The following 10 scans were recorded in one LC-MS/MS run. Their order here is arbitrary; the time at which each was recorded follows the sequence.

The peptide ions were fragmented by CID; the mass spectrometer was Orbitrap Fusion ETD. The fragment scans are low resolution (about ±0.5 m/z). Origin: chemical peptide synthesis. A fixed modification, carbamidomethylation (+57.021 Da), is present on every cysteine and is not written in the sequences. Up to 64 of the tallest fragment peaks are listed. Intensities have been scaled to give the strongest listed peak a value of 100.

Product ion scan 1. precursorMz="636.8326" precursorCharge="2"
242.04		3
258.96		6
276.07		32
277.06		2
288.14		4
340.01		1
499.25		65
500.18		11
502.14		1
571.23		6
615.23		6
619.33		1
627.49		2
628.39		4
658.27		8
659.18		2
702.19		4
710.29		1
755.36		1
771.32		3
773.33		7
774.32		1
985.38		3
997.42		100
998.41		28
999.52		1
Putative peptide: FQPELSAPDLR, probability 0.99
Ion assignments: y9 (997.42), y9^2+ (499.25), b2 (276.07), y9 isotope (998.41), y4 (500.18), y6 (658.27), b7 (773.33), b5 (615.23), y5 (571.23), b2-NH3 (258.96), y2 (288.14), b6 (702.19), y7 (771.32), b9 (985.38), y6 isotope (659.18), b4 (502.14), b7-H2O (755.36), b7 isotope (774.32)
Eluted at 36.8 min

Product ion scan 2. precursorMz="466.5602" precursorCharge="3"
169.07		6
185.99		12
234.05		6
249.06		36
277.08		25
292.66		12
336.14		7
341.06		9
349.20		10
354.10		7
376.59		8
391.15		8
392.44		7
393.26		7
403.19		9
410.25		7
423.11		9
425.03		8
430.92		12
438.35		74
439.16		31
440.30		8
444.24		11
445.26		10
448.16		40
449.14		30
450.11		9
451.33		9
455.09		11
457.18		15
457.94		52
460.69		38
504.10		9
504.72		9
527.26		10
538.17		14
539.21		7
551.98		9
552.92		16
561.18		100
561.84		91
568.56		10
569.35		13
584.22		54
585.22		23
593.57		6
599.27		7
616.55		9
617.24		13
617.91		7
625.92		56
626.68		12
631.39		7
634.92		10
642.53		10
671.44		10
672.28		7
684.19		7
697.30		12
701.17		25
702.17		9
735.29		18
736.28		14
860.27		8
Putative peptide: FENFYIGWGHK, probability 0.99
Ion assignments: y9^2+ (561.18), y10^2+ (625.92), y5 (584.22), precursor-H2O^3+ (460.69), a2 (249.06), b5 (701.17), b2 (277.08), y5 isotope (585.22), b4 (538.17), y5^2+ (292.66), y6 (697.30), y7^2+ (430.92), y4 (527.26), y6^2+ (349.20), y8^2+ (504.72), b5 isotope (702.17), y3 (341.06), y7 (860.27), b3 (391.15), b5-NH3 (684.19)
Eluted at 40.5 min

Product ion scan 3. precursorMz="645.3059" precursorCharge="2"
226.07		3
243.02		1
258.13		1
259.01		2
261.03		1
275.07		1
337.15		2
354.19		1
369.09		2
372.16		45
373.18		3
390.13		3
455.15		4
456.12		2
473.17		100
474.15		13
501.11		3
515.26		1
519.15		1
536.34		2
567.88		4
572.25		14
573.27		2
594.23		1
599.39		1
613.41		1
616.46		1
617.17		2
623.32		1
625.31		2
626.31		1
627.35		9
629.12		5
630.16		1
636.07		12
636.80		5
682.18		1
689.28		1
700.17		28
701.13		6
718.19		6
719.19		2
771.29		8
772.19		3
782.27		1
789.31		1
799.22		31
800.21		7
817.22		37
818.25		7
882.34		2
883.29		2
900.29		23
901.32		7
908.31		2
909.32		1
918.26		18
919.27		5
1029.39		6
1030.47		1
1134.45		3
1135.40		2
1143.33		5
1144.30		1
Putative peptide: EMEEQAVTPQK, probability 0.99
Ion assignments: y4 (473.17), y3 (372.16), b7 (817.22), b7-H2O (799.22), b6-H2O (700.17), y8 or b8-H2O (900.29), b8 (918.26), y5 (572.25), y4 isotope (474.15), precursor-H2O^2+ (636.07), y7 (771.29), b7 isotope (818.25), y9 (1029.39), b6 (718.19), b5-H2O (629.12), b8 isotope (919.27), y4-H2O (455.15), b4-H2O (501.11), y7 isotope (772.19), y3 isotope (373.18), b3 (390.13), y8-H2O (882.34), y5 isotope (573.27), b6 isotope (719.19), y9 isotope (1030.47)
Eluted at 18.3 min

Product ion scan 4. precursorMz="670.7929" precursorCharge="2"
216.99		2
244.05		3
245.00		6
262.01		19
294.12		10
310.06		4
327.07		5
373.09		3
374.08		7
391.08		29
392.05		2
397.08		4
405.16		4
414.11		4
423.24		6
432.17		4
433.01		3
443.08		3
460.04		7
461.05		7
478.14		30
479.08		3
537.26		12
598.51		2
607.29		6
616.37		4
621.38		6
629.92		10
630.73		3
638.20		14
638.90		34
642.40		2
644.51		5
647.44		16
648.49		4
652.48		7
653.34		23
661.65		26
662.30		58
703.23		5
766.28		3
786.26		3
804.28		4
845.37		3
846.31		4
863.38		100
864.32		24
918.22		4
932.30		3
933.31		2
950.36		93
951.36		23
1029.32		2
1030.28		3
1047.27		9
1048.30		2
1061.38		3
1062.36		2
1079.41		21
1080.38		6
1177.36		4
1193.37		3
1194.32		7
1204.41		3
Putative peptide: M(+15.99)NESPQTNEFK, probability 0.99
Ion assignments: y7 (863.38), y8 (950.36), b4 (478.14), b3 (391.08), precursor-H2O^2+ (661.65), y7 isotope (864.32), y8 isotope (951.36), y9 (1079.41), b2 (262.01), y5 (638.20), y4 (537.26), y2 (294.12), b9 (1047.27), b10 (1194.32), b3-NH3 (374.08), b4-H2O (460.04), b2-NH3 (245.00), y3 (423.24), y9 isotope (1080.38), b6 (703.23), b8 (918.22), b7 (804.28), y7-NH3 (846.31), y7^2+ (432.17), y3-H2O (405.16), b10-NH3 (1177.36), y9-H2O (1061.38), b9-NH3 (1030.28), y7-H2O (845.37), y6 (766.28), b3-H2O (373.09), y8-H2O (932.30), b2-H2O (244.05), b7-H2O (786.26), b4 isotope (479.08), b3 isotope (392.05), b9 isotope (1048.30), b9-H2O (1029.32)
Eluted at 18.7 min

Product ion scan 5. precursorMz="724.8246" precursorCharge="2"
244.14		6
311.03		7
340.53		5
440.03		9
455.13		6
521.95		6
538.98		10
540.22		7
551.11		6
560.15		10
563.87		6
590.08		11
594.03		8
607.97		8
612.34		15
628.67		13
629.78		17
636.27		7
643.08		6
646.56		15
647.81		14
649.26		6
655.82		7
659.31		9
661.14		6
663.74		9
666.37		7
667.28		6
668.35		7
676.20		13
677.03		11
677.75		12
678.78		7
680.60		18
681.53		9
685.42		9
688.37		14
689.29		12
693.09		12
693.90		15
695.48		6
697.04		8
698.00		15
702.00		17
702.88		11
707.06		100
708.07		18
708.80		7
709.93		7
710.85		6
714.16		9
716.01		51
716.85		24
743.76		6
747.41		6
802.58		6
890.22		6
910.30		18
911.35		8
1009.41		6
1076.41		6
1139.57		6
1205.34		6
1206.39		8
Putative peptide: FYEVYCDVEPK, probability 0.99
Ion assignments: precursor-H2O^2+ (716.01), y7 (910.30), b5 (702.00), b4 (538.98), b3 (440.03), y7 isotope (911.35), b2 (311.03), y2 (244.14), b9 (1205.34), y8 (1009.41), y4-NH3 (455.13), b8 (1076.41)
Eluted at 6.9 min

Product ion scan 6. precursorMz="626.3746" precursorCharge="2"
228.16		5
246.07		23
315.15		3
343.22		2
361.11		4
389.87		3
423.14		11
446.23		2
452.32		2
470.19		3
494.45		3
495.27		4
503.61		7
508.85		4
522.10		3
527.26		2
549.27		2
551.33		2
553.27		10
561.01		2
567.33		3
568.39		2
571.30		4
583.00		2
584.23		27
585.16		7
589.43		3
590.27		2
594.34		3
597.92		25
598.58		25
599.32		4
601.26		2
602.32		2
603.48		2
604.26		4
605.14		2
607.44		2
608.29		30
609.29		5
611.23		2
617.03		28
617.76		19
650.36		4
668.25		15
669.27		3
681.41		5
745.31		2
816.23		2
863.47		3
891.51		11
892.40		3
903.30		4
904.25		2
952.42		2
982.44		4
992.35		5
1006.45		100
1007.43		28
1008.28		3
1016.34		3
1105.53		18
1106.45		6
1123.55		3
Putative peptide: LRLSNPPIDVK, probability 0.99
Ion assignments: b9 (1006.45), precursor-H2O^2+ (617.03), b9 isotope (1007.43), b5 (584.23), y2 (246.07), b10 (1105.53), y6 (668.25), b8 (891.51), y5-H2O or b10^2+ (553.27), b5 isotope (585.16), b10 isotope (1106.45), y2-H2O (228.16), b6 (681.41), y9 (982.44), y5 (571.30), y6-H2O (650.36), y3 (361.11), y6 isotope (669.27), b8 isotope (892.40), a8 (863.47), b4 (470.19), b4-H2O (452.32)
Eluted at 31.3 min

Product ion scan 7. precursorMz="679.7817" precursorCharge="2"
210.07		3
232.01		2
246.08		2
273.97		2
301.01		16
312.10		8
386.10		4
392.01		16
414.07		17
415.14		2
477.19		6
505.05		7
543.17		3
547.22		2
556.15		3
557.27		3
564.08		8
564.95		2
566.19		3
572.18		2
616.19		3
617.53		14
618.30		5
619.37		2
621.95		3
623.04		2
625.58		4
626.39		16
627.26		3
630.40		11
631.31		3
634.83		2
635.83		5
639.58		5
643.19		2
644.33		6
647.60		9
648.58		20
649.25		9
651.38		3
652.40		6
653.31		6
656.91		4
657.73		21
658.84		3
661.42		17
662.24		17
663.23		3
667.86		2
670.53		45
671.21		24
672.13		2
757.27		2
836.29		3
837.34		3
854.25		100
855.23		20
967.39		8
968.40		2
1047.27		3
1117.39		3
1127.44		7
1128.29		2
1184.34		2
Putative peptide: ACCIPSNEDHR, probability 0.99
Ion assignments: y7 (854.25), precursor-H2O^2+ (670.53), y7 isotope (855.23), b3 (392.01), y8 (967.39), y2 (312.10), b4 (505.05), y9 (1127.44), a4 (477.19), y10^2+ (644.33), y7-H2O (836.29), b9 (1047.27), y4 (556.15), y6 (757.27), y8 isotope (968.40), b2 (232.01), b10 (1184.34), y9 isotope (1128.29)
Eluted at 14.1 min

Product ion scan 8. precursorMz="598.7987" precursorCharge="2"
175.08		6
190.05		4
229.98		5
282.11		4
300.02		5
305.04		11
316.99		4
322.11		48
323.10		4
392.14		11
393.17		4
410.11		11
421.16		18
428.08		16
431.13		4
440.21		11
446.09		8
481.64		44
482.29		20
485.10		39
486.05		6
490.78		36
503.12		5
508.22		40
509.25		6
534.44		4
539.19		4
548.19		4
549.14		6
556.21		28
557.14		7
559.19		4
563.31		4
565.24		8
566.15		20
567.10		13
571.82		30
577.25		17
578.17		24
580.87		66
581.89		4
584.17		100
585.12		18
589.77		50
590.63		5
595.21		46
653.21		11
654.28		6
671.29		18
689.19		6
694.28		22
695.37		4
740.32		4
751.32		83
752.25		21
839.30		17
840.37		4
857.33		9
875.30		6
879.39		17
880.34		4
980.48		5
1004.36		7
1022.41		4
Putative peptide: ESTQGVSSVFR, probability 0.99
Ion assignments: b6-H2O (584.17), y7 (751.32), precursor-H2O^2+ (589.77), y2 (322.11), y5 (595.21), y4 (508.22), b5-H2O (485.10), y9^2+ (490.78), y5-NH3 (578.17), y6 (694.28), y7 isotope (752.25), y3 (421.16), b7-H2O (671.29), b6-H2O isotope (585.12), y5-H2O (577.25), y8 (879.39), b4-H2O (428.08), y2-NH3 (305.04), y8^2+ (440.21), b9-H2O (857.33), b4 (446.09), b10-H2O (1004.36), y4 isotope (509.25), y1 (175.08), b9 (875.30), b7 (689.19), b3-H2O (300.02), y9 (980.48), b5 (503.12), y6 isotope (695.37), b10 (1022.41), y8 isotope (880.34)
Eluted at 29.3 min

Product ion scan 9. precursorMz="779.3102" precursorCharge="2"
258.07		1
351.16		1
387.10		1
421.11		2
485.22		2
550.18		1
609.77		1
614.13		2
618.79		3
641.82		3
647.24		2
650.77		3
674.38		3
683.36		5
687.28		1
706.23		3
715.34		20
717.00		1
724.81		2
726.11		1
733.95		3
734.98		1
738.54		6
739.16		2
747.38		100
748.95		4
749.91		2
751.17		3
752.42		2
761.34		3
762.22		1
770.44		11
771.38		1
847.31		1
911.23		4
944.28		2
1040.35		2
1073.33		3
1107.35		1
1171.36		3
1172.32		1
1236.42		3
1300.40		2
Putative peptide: KEEMECHEYM(+15.99)R, probability 0.99
Ion assignments: y10^2+ (715.34), precursor-H2O^2+ (770.44), y6 (911.23), b8 (1073.33), y9^2+ (650.77), y10-H2O^2+ (706.23), y8 (1171.36), y5 (751.17), b9 (1236.42), y9-H2O^2+ (641.82), b9^2+ (618.79), y4 (614.13), y7 (1040.35), y9 (1300.40), y3 (485.22), b5 (647.24), b7 (944.28), y8 isotope (1172.32), b2 (258.07), b3 (387.10)
Eluted at 12.5 min

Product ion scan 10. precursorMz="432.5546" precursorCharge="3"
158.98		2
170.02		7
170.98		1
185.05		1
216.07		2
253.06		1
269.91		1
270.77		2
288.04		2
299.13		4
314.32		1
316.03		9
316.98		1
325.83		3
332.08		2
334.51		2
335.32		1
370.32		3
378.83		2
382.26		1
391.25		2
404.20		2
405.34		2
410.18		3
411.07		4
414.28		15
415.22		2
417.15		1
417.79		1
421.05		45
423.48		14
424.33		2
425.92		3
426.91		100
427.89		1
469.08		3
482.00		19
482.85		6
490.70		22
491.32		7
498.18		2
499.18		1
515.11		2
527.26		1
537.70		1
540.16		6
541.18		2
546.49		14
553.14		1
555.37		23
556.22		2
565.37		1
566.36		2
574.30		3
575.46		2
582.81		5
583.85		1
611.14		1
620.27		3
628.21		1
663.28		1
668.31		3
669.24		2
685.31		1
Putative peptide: WEQALQAHNAK, probability 0.99
Ion assignments: y10^2+ (555.37), y9^2+ (490.70), b7^2+ (414.28), b2 (316.03), y5 (540.16), y6 (668.31), y4 (469.08), y3 (332.08), y6^2+ (334.51), y7^2+ (391.25), a2 (288.04), y5 isotope (541.18), y6 isotope (669.24)
Eluted at 18.8 min